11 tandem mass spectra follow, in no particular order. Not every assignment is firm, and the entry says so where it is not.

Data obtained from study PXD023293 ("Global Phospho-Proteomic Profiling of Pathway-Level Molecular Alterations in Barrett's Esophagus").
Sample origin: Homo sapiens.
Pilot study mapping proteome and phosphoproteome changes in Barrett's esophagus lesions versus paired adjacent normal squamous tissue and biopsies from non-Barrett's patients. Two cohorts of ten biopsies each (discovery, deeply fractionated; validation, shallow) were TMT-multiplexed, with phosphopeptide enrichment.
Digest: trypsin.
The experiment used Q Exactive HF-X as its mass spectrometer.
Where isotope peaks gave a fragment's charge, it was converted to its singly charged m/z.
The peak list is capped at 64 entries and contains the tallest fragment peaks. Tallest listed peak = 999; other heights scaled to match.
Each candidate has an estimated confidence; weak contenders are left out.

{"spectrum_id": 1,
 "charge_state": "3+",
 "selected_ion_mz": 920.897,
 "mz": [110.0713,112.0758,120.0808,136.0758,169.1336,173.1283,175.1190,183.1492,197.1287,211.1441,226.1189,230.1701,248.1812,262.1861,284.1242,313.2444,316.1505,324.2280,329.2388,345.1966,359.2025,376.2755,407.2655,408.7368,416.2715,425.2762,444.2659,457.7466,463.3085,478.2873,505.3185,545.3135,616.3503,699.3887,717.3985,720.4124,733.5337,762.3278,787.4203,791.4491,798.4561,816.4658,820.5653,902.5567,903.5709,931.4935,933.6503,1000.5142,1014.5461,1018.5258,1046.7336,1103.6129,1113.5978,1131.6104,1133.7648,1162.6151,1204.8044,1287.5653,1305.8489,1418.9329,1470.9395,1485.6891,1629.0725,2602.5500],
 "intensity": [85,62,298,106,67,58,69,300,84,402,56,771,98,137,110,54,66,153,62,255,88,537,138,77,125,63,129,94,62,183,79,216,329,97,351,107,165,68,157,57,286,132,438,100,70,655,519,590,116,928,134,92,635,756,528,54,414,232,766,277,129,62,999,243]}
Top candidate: [TMT6plex]-DVTATVDSLPLITASILSK[TMT6plex]K[TMT6plex] isolated at M+1
Match confidence: 0.99
Alternatives: none in contention
Labelled peaks:
mz,ion
376.2755,y1
733.5337,y2
820.5653,y3
933.6503,y4
1046.7336,y5
1133.7648,y6
1204.8044,y7
1305.8489,y8
1418.9329,y9
1629.0725,y11
345.1966,b1
444.2659,b2
545.3135,b3
616.3503,b4
717.3985,b5
816.4658,b6
931.4935,b7
1018.5258,b8
1131.6104,b9
699.3887,b5-H2O
798.4561,b6-H2O
1000.5142,b8-H2O
1113.5978,b9-H2O
416.2715,a2
1103.6129,a9
183.1492,internal LP-CO
211.1441,internal LP
316.1505,internal TVD
324.2280,internal LPL
425.2762,internal PLIT
230.1701,tag ion

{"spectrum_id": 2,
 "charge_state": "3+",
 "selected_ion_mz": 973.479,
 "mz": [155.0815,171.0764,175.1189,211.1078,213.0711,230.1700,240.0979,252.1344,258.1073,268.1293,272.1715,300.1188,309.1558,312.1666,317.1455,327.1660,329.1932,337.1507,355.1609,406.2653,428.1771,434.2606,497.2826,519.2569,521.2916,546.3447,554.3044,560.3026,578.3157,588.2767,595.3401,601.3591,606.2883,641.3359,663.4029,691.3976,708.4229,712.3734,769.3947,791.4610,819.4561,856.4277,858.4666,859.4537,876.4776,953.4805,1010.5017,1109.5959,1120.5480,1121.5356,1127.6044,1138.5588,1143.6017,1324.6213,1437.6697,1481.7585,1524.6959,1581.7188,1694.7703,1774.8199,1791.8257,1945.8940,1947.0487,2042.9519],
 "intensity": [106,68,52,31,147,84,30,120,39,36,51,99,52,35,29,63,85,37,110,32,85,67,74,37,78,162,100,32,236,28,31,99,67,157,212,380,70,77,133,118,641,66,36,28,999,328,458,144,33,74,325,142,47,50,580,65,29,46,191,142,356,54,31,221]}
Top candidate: [TMT6plex]-GFSGLQGPPGPP[Oxidation]GSP[Oxidation]GEQGPSGASGPAGPR
Match confidence: 0.75
Alternatives: none in contention
Labelled peaks:
mz,ion
175.1189,y1
272.1715,y2
329.1932,y3
497.2826,y5
554.3044,y6
641.3359,y7
712.3734,y8
769.3947,y9
856.4277,y10
953.4805,y11
1010.5017,y12
1138.5588,y13
1324.6213,y15
1437.6697,y16
1524.6959,y17
1581.7188,y18
1694.7703,y19
1791.8257,y20
1945.8940,y22
2042.9519,y23
434.2606,b2
521.2916,b3
578.3157,b4
691.3976,b5
819.4561,b6
876.4776,b7
1127.6044,b10
1481.7585,b14
312.1666,y3-NH3
1120.5480,y13-H2O
1121.5356,y13-NH3
560.3026,b4-H2O
858.4666,b7-H2O
859.4537,b7-NH3
1109.5959,b10-H2O
406.2653,a2
663.4029,a5
791.4610,a6
155.0815,internal GP
171.0764,internal P[Oxidation]G
211.1078,internal PP[Oxidation]
240.0979,internal EQ-H2O
252.1344,internal GPP
258.1073,internal EQ
268.1293,internal GPP[Oxidation]
300.1188,internal P[Oxidation]GE
309.1558,internal GPPG
355.1609,internal PP[Oxidation]GS
428.1771,internal P[Oxidation]GEQ
519.2569,internal PPGPP[Oxidation]G
230.1700,tag ion

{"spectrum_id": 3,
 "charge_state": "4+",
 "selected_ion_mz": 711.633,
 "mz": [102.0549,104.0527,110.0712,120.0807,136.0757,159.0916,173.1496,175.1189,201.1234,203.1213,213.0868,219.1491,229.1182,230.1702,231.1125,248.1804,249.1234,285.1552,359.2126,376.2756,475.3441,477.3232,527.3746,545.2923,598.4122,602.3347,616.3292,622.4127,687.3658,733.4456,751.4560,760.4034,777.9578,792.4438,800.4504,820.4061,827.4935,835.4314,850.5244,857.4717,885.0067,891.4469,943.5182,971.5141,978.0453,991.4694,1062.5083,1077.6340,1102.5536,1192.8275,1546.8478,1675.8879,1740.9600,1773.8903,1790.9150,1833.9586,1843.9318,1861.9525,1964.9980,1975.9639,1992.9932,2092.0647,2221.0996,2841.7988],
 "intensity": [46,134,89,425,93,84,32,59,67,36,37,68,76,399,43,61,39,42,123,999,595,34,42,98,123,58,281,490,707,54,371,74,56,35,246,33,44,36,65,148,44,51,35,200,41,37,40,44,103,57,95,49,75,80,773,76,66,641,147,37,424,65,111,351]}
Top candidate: [TMT6plex]-EWAALGNMSK[TMT6plex]EDAMVEFVK[TMT6plex] isolated at M+1
Match confidence: 0.99
Alternatives: none in contention
Labelled peaks:
mz,ion
376.2756,y1
475.3441,y2
622.4127,y3
751.4560,y4
850.5244,y5
1740.9600,y11
359.2126,b1
545.2923,b2
616.3292,b3
687.3658,b4
800.4504,b5
857.4717,b6
971.5141,b7
1102.5536,b8
1546.8478,b10
1675.8879,b11
1790.9150,b12
1861.9525,b13
1992.9932,b14
2092.0647,b15
2221.0996,b16
733.4456,y4-H2O
1773.8903,b12-NH3
1843.9318,b13-H2O
1975.9639,b14-NH3
943.5182,a7
1833.9586,a13
1964.9980,a14
201.1234,internal VE-CO
229.1182,internal VE
285.1552,internal LGN
602.3347,internal K[TMT6plex]ED
102.0549,E immonium
104.0527,M immonium
120.0807,F immonium
159.0916,W immonium
230.1702,tag ion

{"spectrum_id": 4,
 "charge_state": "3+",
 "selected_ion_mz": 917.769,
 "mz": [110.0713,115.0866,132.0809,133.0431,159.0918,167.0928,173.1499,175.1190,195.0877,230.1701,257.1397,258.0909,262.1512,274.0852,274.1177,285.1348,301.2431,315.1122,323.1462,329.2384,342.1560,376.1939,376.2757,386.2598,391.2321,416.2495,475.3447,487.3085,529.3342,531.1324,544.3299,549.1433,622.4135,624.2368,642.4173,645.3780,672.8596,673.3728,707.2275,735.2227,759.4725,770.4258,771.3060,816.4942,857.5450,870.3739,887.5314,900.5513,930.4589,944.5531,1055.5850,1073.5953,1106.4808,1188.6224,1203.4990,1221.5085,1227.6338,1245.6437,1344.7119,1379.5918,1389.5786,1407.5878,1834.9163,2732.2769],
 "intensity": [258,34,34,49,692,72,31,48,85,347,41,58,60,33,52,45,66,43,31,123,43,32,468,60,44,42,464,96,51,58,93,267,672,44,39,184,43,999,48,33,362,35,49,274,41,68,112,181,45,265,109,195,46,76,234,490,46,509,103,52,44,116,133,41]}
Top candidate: [TMT6plex]-VGTGEP[Oxidation]C[Carbamidomethyl]C[Carbamidomethyl]DWVGDEGAGHFVK[TMT6plex]
Match confidence: 0.50
Alternatives: none in contention
Labelled peaks:
mz,ion
376.2757,y1
475.3447,y2
622.4135,y3
759.4725,y4
816.4942,y5
887.5314,y6
944.5531,y7
1073.5953,y8
1188.6224,y9
1245.6437,y10
1344.7119,y11
672.8596,y11++
329.2384,b1
386.2598,b2
487.3085,b3
544.3299,b4
673.3728,b5
1106.4808,b8
1221.5085,b9
1407.5878,b10
1055.5850,y8-H2O
1227.6338,y10-H2O
1203.4990,b9-H2O
1389.5786,b10-H2O
301.2431,a1
645.3780,a5
1379.5918,a10
167.0928,internal GH-CO
195.0877,internal GH
257.1397,internal HF-CO
274.0852,internal P[Oxidation]C[Carbamidomethyl]
285.1348,internal HF
323.1462,internal GAGH
342.1560,internal GHF
549.1433,internal P[Oxidation]C[Carbamidomethyl]C[Carbamidomethyl]D
735.2227,internal P[Oxidation]C[Carbamidomethyl]C[Carbamidomethyl]DW
110.0713,H immonium
133.0431,C(cam) immonium
159.0918,W immonium
230.1701,tag ion

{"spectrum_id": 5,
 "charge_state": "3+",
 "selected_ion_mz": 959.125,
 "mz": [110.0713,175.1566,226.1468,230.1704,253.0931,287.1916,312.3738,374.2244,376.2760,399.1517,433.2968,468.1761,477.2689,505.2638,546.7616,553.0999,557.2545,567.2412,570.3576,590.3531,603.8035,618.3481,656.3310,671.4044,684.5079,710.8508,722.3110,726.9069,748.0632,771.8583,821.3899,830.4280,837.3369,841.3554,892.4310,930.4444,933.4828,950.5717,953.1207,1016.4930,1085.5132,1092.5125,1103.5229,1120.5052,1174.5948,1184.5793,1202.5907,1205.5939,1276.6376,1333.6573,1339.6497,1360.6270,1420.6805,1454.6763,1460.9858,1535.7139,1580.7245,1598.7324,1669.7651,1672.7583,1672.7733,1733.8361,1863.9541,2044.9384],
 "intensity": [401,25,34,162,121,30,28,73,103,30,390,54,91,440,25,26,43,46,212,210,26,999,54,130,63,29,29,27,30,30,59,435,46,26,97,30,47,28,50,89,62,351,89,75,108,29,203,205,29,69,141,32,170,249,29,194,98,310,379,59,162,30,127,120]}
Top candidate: [TMT6plex]-GSMIPN[Deamidated]GESVHDSGAIC[Carbamidomethyl]TC[Carbamidomethyl]THGK[TMT6plex] isolated at M+1
Match confidence: 0.90
Alternatives: none in contention
Labelled peaks:
mz,ion
376.2760,y1
433.2968,y2
570.3576,y3
671.4044,y4
1092.5125,y7
546.7616,y7++
1205.5939,y8
1276.6376,y9
1333.6573,y10
1420.6805,y11
710.8508,y11++
1535.7139,y12
1672.7733,y13
2044.9384,y17
287.1916,b1
374.2244,b2
505.2638,b3
618.3481,b4
830.4280,b6
1016.4930,b8
1103.5229,b9
1202.5907,b10
1339.6497,b11
1454.6763,b12
1598.7324,b14
1669.7651,b15
1120.5052,y19-NH3++
1085.5132,b9-H2O
1184.5793,b10-H2O
1580.7245,b14-H2O
477.2689,a3
590.3531,a4
1174.5948,a10
953.1207,p-NH3+++
253.0931,internal HD
399.1517,internal PN[Deamidated]GE
110.0713,H immonium
230.1704,tag ion

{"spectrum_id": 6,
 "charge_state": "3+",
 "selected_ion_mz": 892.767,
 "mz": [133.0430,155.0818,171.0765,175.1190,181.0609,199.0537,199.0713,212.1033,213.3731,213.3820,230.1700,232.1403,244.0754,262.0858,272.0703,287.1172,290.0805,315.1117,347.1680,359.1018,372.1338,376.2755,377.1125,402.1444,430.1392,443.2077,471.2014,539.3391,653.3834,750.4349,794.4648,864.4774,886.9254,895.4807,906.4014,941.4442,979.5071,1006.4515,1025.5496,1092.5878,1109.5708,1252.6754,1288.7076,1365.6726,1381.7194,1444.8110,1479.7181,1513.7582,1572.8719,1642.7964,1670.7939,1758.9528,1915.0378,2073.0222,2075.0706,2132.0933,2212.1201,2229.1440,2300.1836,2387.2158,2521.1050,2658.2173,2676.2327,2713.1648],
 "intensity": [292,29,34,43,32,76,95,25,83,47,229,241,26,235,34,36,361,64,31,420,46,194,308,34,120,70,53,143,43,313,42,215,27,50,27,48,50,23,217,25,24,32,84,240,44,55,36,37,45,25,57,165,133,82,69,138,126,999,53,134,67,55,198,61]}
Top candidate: C[Carbamidomethyl]ESAPGC[Carbamidomethyl]GVWQRPVIDNPNYK[TMT6plex]
Match confidence: 0.99
Alternatives: none in contention
Labelled peaks:
mz,ion
376.2755,y1
539.3391,y2
653.3834,y3
750.4349,y4
864.4774,y5
979.5071,y6
1092.5878,y7
1288.7076,y9
1444.8110,y10
1572.8719,y11
1758.9528,y12
1915.0378,y14
2075.0706,y15
2132.0933,y16
2229.1440,y17
2300.1836,y18
2387.2158,y19
290.0805,b2
377.1125,b3
2212.1201,y17-NH3
272.0703,b2-H2O
359.1018,b3-H2O
430.1392,b4-H2O
133.0430,a1
262.0858,a2
155.0818,internal PG
212.1033,internal NP
315.1117,internal PGC[Carbamidomethyl]
372.1338,internal PGC[Carbamidomethyl]G
471.2014,internal PGC[Carbamidomethyl]GV
230.1700,tag ion

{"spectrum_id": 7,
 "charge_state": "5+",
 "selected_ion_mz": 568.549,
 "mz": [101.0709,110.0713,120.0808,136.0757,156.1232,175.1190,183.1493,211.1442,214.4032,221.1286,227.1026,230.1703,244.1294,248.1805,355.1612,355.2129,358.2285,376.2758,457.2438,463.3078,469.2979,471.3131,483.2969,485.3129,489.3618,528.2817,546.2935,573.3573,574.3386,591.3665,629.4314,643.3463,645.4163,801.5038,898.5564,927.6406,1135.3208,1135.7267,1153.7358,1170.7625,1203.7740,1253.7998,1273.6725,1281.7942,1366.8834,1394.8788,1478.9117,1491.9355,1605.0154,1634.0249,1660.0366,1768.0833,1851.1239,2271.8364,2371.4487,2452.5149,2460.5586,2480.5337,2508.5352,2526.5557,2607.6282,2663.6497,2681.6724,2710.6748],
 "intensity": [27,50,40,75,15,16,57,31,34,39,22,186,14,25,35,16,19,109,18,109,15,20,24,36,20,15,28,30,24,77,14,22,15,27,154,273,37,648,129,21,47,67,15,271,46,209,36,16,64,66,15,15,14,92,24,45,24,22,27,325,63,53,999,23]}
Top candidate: [TMT6plex]-QLVK[TMT6plex]PEQLPIYTAPPLQSK[TMT6plex] isolated at M+1
Match confidence: 0.99
Alternatives: none in contention
Labelled peaks:
mz,ion
376.2758,y1
463.3078,y2
591.3665,y3
801.5038,y5
898.5564,y6
358.2285,b1
471.3131,b2
927.6406,b4
1153.7358,b6
1281.7942,b7
1394.8788,b8
1491.9355,b9
1605.0154,b10
1768.0833,b11
573.3573,y3-H2O
574.3386,y3-NH3
1135.7267,b6-H2O
1851.1239,b12-H2O
1253.7998,a7
1366.8834,a8
183.1493,internal LP-CO
211.1442,internal LP
227.1026,internal PE
355.1612,internal PEQ
546.2935,internal PIYTA
643.3463,internal PIYTAP
101.0709,Q immonium
136.0757,Y immonium
230.1703,tag ion

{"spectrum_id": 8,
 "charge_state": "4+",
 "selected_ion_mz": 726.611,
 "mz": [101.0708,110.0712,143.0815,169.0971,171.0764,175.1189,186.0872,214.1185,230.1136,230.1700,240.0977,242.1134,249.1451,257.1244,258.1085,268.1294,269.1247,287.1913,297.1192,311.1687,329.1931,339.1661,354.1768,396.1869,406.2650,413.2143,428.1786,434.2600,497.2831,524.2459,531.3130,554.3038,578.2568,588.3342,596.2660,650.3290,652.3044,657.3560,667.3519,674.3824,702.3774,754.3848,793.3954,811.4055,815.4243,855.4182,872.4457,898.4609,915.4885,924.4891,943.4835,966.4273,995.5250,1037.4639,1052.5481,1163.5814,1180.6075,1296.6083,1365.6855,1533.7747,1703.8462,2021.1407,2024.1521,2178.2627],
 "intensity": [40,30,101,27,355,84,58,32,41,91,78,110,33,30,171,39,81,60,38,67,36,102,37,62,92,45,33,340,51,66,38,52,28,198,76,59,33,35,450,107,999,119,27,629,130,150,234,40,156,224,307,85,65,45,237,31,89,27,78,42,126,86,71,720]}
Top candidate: [TMT6plex]-GFPGNP[Oxidation]GAP[Oxidation]GSP[Oxidation]GPAGQQGAIGSP[Oxidation]GPAGPR
Match confidence: 0.75
Alternatives: none in contention
Labelled peaks:
mz,ion
175.1189,y1
329.1931,y3
497.2831,y5
249.1451,y5++
554.3038,y6
667.3519,y7
754.3848,y8
811.4055,y9
924.4891,y10
995.5250,y11
1052.5481,y12
1180.6075,y13
1365.6855,y15
1533.7747,y17
1703.8462,y19
287.1913,b1
434.2600,b2
531.3130,b3
588.3342,b4
702.3774,b5
815.4243,b6
872.4457,b7
943.4835,b8
650.3290,y7-NH3
793.3954,y9-H2O
1163.5814,y13-NH3
855.4182,b7-NH3
1296.6083,b12-NH3
406.2650,a2
674.3824,a5
915.4885,a8
143.0815,internal P[Oxidation]G-CO
169.0971,internal PA
171.0764,internal P[Oxidation]G
186.0872,internal GQ
240.0977,internal P[Oxidation]GS-H2O
242.1134,internal P[Oxidation]GA
257.1244,internal QQ
258.1085,internal P[Oxidation]GS
268.1294,internal P[Oxidation]GP
269.1247,internal PGN
339.1661,internal P[Oxidation]GPA
354.1768,internal PAGQ
396.1869,internal P[Oxidation]GPAG
428.1786,internal P[Oxidation]GSP[Oxidation]G
524.2459,internal P[Oxidation]GPAGQ
101.0708,Q immonium
230.1700,tag ion

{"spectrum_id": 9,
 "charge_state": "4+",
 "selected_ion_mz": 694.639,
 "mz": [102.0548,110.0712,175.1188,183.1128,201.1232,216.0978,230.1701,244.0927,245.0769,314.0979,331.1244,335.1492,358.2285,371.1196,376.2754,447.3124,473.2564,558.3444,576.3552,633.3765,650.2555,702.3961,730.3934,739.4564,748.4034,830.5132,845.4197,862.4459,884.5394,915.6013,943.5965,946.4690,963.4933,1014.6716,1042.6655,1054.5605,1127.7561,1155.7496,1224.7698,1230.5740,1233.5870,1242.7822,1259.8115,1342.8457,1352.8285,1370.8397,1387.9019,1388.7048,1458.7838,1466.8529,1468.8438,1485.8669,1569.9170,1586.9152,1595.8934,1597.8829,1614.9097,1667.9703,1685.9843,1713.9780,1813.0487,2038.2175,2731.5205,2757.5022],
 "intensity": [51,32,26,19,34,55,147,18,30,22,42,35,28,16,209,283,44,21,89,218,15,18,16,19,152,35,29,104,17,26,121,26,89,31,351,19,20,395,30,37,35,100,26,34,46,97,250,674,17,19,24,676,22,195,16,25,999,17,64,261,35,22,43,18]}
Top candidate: [TMT6plex]-QDK[TMT6plex]IVISQDEVVTNN[Deamidated]GEAK[TMT6plex]
Match confidence: 0.99
Alternatives: none in contention
Labelled peaks:
mz,ion
376.2754,y1
447.3124,y2
576.3552,y3
633.3765,y4
748.4034,y5
862.4459,y6
963.4933,y7
358.2285,b1
473.2564,b2
830.5132,b3
943.5965,b4
1042.6655,b5
1155.7496,b6
1242.7822,b7
1370.8397,b8
1485.8669,b9
1614.9097,b10
1713.9780,b11
1813.0487,b12
558.3444,y3-H2O
730.3934,y5-H2O
845.4197,y6-NH3
946.4690,y7-NH3
1224.7698,b7-H2O
1352.8285,b8-H2O
1468.8438,b9-NH3
1597.8829,b10-NH3
915.6013,a4
1014.6716,a5
1127.7561,a6
1342.8457,a8
1586.9152,a10
1685.9843,a11
183.1128,internal IS-H2O
201.1232,internal IS
216.0978,internal SQ
244.0927,internal QD
245.0769,internal DE
331.1244,internal SQD
102.0548,E immonium
230.1701,tag ion

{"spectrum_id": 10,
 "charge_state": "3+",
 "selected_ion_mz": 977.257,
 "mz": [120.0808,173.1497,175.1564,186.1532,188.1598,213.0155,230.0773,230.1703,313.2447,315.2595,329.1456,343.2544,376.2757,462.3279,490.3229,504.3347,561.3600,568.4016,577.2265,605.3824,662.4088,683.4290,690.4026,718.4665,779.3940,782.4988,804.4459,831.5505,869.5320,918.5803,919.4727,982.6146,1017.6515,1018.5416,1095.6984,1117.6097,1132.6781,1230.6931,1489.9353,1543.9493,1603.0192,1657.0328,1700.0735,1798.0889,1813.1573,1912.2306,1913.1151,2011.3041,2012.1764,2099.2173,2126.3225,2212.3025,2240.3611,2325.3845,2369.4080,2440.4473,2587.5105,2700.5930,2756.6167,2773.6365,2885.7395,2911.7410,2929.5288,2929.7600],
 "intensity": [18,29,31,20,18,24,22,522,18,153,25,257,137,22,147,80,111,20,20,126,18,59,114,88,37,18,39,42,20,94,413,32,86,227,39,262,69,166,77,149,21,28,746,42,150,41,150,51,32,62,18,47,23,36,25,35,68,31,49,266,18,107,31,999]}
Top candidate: [TMT6plex]-IFAENDVVIPLK[TMT6plex]DVSLLTQK[TMT6plex]
Match confidence: 0.99
Alternatives: none in contention
Labelled peaks:
mz,ion
376.2757,y1
504.3347,y2
605.3824,y3
718.4665,y4
831.5505,y5
918.5803,y6
1017.6515,y7
1132.6781,y8
1489.9353,y9
1603.0192,y10
1700.0735,y11
1813.1573,y12
1912.2306,y13
2011.3041,y14
2126.3225,y15
2240.3611,y16
2369.4080,y17
2440.4473,y18
2587.5105,y19
343.2544,b1
490.3229,b2
561.3600,b3
690.4026,b4
804.4459,b5
919.4727,b6
1018.5416,b7
1117.6097,b8
1230.6931,b9
1798.0889,b12
1913.1151,b13
2012.1764,b14
2099.2173,b15
2212.3025,b16
2325.3845,b17
315.2595,a1
462.3279,a2
662.4088,a4
2929.7600,p
230.0773,internal ND
329.1456,internal NDV
568.4016,internal PLK[TMT6plex]
683.4290,internal PLK[TMT6plex]D
782.4988,internal PLK[TMT6plex]DV
869.5320,internal PLK[TMT6plex]DVS
120.0808,F immonium
230.1703,tag ion

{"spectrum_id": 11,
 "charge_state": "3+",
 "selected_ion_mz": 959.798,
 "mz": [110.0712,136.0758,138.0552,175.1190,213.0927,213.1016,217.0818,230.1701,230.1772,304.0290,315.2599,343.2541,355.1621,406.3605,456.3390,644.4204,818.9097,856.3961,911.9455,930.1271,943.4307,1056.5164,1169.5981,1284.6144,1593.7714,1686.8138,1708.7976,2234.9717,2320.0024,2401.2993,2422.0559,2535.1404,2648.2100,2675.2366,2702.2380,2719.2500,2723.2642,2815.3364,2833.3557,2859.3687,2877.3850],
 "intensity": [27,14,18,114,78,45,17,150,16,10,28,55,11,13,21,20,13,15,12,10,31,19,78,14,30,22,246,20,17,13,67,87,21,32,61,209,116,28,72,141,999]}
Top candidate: [TMT6plex]-LLTSHTGNTSNSEDILSSAC[Carbamidomethyl]YTVR + a sodium ion in place of a proton (+21.982 Da) (site open)
Match confidence: 0.40
Alternatives: none in contention
Labelled peaks:
mz,ion
175.1190,y1
856.3961,y7
943.4307,y8
1056.5164,y9
1169.5981,y10
1284.6144,y11
2422.0559,y22
2535.1404,y23
343.2541,b1
456.3390,b2
644.4204,b4
1593.7714,b13
1708.7976,b14
315.2599,a1
2877.3850,p
110.0712,H immonium
136.0758,Y immonium
230.1701,tag ion